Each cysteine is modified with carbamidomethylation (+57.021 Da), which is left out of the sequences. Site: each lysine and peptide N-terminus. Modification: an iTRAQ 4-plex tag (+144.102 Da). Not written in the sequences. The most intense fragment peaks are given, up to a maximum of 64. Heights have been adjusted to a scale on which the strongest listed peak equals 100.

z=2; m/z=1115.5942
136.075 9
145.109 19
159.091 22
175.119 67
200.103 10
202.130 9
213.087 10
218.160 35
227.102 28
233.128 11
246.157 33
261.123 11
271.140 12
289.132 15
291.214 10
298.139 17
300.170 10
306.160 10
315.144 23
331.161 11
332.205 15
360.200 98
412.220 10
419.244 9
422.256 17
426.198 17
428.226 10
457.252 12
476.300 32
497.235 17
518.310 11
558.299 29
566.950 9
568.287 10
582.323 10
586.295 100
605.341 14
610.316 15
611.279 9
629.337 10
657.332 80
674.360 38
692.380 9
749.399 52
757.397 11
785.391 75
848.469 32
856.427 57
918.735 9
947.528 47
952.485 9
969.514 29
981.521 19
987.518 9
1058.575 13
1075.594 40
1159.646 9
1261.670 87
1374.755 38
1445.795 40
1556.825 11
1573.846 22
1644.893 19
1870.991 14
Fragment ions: 175.12: y1 | 306.16: y2 | 419.24: y3 | 518.31: y4 | 605.34: y5 | 692.38: y6 | 749.40: y7 | 848.47: y8 | 947.53: y9 | 1075.59: y10 | 1261.67: y11 | 1374.76: y12 | 1445.80: y13 | 1573.85: y14 | 1644.89: y15 | 1870.99: y17 | 246.16: b1 | 360.20: b2 | 457.25: b3 | 586.30: b4 | 657.33: b5 | 785.39: b6 | 856.43: b7 | 969.51: b8 | 289.13: y2-NH3 | 674.36: y6-H2O | 1058.58: y10-NH3 | 1556.83: y14-NH3 | 568.29: b4-H2O | 952.49: b8-NH3 | 218.16: a1 | 332.21: a2 | 558.30: a4 | 629.34: a5 | 757.40: a6 | 200.10: int AQ | 227.10: int PE | 271.14: int AQA | 298.14: int PEA | 300.17: int LW | 315.14: int WQ | 331.16: int VGSS | 426.20: int PEAQ | 428.23: int LWQ | 497.24: int PEAQA | 610.32: int PEAQAL | 159.09: imm(W) | 145.11: whole tag
First choice: TNPEAQALWQVVGSSVIMR
ID confidence: 99%
Precursor error: +1.8 ppm; Intensity explained: 88%; Bonds covered: 18 of 18; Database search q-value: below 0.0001; Protein match: Galectin-3-binding protein (Lgals3bp, Q07797); Location: 178-196; Species: Mus musculus; Neutral mass: 2229.174 Da; Stretches of unproven order: none

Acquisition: Material from Mus musculus was analysed. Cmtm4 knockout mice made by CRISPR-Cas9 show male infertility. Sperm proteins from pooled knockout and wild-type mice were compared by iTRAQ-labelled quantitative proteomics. Protein digestion was performed with trypsin. Run on Q Exactive.